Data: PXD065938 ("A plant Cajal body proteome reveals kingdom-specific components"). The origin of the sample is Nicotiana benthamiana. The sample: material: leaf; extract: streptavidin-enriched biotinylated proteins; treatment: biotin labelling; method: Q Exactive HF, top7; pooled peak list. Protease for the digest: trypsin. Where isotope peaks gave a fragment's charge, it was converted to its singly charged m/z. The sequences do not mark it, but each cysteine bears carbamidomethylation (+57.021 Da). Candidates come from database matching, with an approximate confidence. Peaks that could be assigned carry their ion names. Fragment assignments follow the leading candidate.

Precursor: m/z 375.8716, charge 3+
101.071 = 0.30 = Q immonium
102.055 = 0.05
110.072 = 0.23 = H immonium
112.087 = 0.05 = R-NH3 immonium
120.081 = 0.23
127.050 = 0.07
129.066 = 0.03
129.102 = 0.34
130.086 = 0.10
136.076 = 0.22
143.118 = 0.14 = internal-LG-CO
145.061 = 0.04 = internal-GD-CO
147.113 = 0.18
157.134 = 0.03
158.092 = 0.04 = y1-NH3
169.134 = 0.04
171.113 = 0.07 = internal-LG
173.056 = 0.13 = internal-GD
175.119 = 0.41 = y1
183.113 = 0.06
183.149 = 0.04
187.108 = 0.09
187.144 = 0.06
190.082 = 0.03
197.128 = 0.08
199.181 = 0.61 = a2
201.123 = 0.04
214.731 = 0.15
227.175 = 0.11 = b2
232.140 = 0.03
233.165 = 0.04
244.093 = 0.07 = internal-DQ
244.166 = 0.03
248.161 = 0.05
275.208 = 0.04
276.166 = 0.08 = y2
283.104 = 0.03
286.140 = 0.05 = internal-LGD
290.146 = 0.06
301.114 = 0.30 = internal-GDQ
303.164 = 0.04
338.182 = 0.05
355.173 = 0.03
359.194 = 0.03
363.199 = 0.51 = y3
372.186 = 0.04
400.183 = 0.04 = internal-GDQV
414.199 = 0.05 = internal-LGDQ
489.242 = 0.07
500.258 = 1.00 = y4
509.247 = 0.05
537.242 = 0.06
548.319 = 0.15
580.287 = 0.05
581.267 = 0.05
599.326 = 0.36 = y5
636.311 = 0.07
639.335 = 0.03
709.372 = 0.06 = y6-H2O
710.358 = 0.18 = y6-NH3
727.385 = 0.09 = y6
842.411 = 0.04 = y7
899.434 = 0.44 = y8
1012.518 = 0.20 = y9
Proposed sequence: LLGDQVHSTR, 99%
Molecular formula: C47H80N16O16
Calculated mass: 1124.5938 Da
Error: -0.8 ppm
Intensity explained: 66%
Bonds covered: 9 of 9
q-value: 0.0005
Residues whose order the peaks leave open: none